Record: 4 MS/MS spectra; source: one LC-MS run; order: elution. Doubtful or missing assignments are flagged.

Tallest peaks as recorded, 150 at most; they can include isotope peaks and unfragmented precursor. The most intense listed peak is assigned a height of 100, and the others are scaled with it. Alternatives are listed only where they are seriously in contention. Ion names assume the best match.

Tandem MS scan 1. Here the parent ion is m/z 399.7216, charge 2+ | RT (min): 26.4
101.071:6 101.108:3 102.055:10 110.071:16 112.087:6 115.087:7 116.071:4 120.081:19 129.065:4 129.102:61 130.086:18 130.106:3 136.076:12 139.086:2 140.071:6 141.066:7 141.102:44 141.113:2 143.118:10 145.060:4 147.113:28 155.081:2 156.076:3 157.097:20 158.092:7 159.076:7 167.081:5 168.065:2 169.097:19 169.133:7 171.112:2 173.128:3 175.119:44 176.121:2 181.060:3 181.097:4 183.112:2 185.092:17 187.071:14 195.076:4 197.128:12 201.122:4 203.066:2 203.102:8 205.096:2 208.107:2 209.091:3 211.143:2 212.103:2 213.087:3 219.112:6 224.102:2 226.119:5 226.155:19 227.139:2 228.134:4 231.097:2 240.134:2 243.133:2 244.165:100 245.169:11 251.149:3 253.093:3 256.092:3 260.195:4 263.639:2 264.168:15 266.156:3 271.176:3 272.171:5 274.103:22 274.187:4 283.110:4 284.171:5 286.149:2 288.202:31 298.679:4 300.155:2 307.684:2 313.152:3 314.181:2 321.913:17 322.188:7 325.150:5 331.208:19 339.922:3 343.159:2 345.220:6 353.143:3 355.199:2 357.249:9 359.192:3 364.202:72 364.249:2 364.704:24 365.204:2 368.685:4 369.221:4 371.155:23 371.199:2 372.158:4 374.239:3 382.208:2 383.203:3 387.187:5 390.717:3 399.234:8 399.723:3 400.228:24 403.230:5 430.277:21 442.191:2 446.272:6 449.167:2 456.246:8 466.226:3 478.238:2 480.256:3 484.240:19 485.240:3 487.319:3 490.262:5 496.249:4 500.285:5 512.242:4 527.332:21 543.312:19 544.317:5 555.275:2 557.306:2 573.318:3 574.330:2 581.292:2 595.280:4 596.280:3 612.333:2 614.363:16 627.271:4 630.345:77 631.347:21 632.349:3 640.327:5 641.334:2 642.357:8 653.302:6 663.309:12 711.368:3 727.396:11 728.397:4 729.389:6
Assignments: y1+ 147.11, y2+ 244.17, y3+ 357.25, y5+ 543.31, y6+ 630.35, y7+ 727.40, y7++ 364.20, b2+ 169.10, b4+ 313.15, b5+ 442.19, b6+ 555.28, y1-H2O+ 129.10, y1-NH3+ 130.09, y2-H2O+ 226.16, y2-NH3+ 227.14, y6-H2O+ 612.33, y7-H2O++ 355.20, a2+ 141.10, a3+ 228.13, prec-H2O++ 390.72, prec++ 399.72, int SGE-H2O 256.09, int SGE 274.10, int GEI 300.16, int PSGE 371.16, int SGEI 387.19, int PSGEI 484.24, int PSGEIP 581.29, immonium K 101.11, immonium E 102.06, y1-H2O+ 13C 130.11, y2+ 13C 245.17, y7++ 13C 364.70, y7++ 13C2 365.20, int PSGE 13C 372.16, int PSGEI 13C 485.24, y5+ 13C 544.32, y6+ 13C 631.35, y6+ 13C2 632.35, y7+ 13C 728.40
Peptide call: APSGEIPK
Estimated confidence: 99%
Chemical formula: C35H59N9O12

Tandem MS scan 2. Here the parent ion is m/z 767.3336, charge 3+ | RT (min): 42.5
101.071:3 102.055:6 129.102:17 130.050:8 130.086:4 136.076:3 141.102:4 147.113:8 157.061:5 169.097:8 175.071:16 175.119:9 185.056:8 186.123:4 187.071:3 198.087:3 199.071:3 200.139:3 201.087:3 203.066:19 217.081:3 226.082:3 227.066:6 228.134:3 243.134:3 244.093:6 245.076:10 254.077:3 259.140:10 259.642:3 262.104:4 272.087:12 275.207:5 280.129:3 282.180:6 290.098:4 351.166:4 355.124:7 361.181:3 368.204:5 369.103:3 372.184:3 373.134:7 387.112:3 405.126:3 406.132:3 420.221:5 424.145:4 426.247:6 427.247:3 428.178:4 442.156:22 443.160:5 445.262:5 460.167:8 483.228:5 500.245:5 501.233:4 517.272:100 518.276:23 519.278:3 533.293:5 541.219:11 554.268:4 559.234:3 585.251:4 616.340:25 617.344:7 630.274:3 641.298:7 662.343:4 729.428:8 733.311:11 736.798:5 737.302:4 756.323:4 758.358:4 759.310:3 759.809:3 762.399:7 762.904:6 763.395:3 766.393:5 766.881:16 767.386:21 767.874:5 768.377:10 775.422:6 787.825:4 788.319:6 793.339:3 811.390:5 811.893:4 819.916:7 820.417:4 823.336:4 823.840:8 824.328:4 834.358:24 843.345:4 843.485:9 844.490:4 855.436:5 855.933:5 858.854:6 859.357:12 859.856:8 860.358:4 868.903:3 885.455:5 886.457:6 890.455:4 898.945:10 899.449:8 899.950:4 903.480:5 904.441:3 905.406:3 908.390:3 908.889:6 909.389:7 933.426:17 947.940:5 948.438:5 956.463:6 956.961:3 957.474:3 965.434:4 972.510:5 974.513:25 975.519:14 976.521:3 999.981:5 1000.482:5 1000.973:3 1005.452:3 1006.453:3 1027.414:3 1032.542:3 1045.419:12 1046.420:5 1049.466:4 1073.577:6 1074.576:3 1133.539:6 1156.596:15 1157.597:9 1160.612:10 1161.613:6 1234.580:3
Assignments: none
Peptide call: unassigned

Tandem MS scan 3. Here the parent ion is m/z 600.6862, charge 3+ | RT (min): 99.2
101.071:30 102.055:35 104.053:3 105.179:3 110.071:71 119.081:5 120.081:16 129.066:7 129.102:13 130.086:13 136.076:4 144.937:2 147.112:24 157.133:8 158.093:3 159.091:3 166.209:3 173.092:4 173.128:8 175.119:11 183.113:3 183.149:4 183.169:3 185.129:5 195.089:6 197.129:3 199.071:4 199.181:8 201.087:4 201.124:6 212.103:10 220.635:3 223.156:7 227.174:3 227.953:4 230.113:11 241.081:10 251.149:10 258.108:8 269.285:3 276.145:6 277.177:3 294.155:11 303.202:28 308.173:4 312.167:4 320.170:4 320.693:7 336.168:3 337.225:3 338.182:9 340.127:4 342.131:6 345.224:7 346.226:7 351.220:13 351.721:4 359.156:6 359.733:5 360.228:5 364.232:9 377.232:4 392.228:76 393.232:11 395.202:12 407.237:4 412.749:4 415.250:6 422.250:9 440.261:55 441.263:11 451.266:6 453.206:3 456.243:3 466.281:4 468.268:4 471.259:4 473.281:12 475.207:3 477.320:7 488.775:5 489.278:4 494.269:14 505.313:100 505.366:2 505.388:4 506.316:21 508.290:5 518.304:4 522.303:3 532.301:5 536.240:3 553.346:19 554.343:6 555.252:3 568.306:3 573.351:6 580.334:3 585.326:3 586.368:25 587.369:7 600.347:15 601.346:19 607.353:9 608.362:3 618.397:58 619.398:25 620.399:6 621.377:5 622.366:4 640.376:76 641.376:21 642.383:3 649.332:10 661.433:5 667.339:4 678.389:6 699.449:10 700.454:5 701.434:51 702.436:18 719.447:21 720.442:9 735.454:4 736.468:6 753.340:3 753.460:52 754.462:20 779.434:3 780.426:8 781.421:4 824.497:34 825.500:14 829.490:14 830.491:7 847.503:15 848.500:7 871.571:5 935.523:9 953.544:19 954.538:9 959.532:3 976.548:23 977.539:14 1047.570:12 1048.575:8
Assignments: y1+ 147.11, y3+ 303.20, y4+ 440.26, y4++ 220.64, y5+ 553.35, y5++ 277.18, y6+ 640.38, y6++ 320.69, y7+ 753.46, y7++ 377.23, y8+ 824.50, y8++ 412.75, y9+ 953.54, b3+ 392.23, b4+ 505.31, b5+ 618.40, b6+ 719.45, b6++ 360.23, b7+ 847.50, b8+ 976.55, b8++ 488.78, y1-H2O+ 129.10, y1-NH3+ 130.09, y4-H2O+ 422.25, y6-H2O+ 622.37, y7-H2O+ 735.45, y9-H2O+ 935.52, y9-H2O++ 468.27, y10-H2O++ 532.30, b6-H2O+ 701.43, b6-H2O++ 351.22, b7-H2O+ 829.49, b7-H2O++ 415.25, a2+ 227.17, a3+ 364.23, a4+ 477.32, int AL-CO 157.13, int EA-CO 173.09, int LS-CO 173.13, int LS-H2O 183.11, int AL 185.13, int HG 195.09, int EA 201.09, int LS 201.12, int TQ-H2O 212.10, int LH-CO 223.16, int TQ 230.11, int LH 251.15, int QE 258.11, int HGV 294.16, int IHG 308.17, int SIH-H2O 320.17, int SIH 338.18, int TQE 359.16, int SIHG 395.20, int IHGV 407.24, int LSIH 451.27, immonium Q 101.07, immonium E 102.06, immonium H 110.07, b6-H2O++ 13C 351.72, b3+ 13C 393.23, y4+ 13C 441.26, b8++ 13C 489.28, b4+ 13C 506.32, b5+ 13C 619.40, b5+ 13C2 620.40, y6+ 13C 641.38, y6+ 13C2 642.38, b6-H2O+ 13C 702.44, y7+ 13C 754.46, y8+ 13C 825.50, b7-H2O+ 13C 830.49, b7+ 13C 848.50
Peptide call: [+27.9949]-ILHLLTQEALSIHGVK
Estimated confidence: 85%
Chemical formula: C82H138N22O23

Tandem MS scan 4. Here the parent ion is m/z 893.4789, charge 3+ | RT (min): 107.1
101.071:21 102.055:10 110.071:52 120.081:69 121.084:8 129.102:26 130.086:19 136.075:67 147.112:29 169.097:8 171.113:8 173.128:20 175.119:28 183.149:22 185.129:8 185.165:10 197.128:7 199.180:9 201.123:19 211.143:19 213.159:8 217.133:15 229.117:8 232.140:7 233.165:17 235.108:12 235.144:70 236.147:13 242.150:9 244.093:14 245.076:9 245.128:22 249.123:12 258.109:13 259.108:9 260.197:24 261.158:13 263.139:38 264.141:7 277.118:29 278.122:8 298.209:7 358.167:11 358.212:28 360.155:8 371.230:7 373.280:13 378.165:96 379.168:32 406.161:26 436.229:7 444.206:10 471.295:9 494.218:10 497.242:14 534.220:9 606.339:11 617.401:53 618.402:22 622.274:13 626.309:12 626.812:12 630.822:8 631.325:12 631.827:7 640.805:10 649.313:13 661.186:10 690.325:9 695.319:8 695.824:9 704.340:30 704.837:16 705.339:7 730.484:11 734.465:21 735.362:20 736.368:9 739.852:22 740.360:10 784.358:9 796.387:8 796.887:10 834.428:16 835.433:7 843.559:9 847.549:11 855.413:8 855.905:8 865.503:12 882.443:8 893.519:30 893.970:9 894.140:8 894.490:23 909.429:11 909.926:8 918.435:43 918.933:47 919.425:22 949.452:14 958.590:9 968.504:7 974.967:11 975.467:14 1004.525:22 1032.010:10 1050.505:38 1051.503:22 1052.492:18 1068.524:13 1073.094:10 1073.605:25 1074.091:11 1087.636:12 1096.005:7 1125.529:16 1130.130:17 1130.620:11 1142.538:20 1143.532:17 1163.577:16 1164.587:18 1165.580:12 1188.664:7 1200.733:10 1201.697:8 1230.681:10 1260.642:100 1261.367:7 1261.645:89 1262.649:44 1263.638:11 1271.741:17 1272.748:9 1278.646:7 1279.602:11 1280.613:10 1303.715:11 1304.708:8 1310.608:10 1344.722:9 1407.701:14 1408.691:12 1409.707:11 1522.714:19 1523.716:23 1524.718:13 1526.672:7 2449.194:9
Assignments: y1+ 147.11, y2+ 260.20, y3+ 373.28, y5+ 617.40, y6+ 730.48, y7+ 843.56, y8+ 958.59, y9+ 1087.64, y10+ 1200.73, y11+ 1271.74, y19++ 1073.09, b2+ 277.12, b3+ 406.16, b4+ 534.22, b6+ 784.36, b10+ 1142.54, b11+ 1279.60, b12++ 704.34, b13++ 739.85, b14++ 796.39, b16++ 918.44, b17++ 974.97, y1-H2O+ 129.10, y1-NH3+ 130.09, y8-NH3++ 471.30, b2-H2O+ 259.11, b10-NH3+ 1125.53, b12-H2O++ 695.32, b12-NH3++ 695.82, b16-H2O++ 909.43, a1+ 102.06, a2+ 249.12, a3+ 378.17, int LPF 358.21, int IGHQ 436.23, immonium Q 101.07, immonium H 110.07, immonium F 120.08, immonium F 13C 121.08, b2+ 13C 278.12, a3+ 13C 379.17, y5+ 13C 618.40, b12++ 13C 704.84, b12++ 13C2 705.34, b14++ 13C 796.89, b16-H2O++ 13C 909.93, b16++ 13C 918.93, b17++ 13C 975.47, b10+ 13C 1143.53, y11+ 13C 1272.75, b11+ 13C 1280.61
Peptide call: [+27.9949]-TFEQLHSTIGHQALEDILPFLLK
Estimated confidence: 80%

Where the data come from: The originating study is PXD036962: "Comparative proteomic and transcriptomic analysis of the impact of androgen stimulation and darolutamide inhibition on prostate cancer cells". organism=Homo sapiens. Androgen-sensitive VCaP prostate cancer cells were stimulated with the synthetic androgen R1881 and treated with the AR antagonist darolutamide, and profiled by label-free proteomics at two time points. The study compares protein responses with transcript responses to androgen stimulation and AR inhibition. Experimental condition: strain: VCaP; material: prostate cancer cell line. Digestion was done with trypsin. The instrument in this experiment was Q Exactive Plus; ions were fragmented by HCD.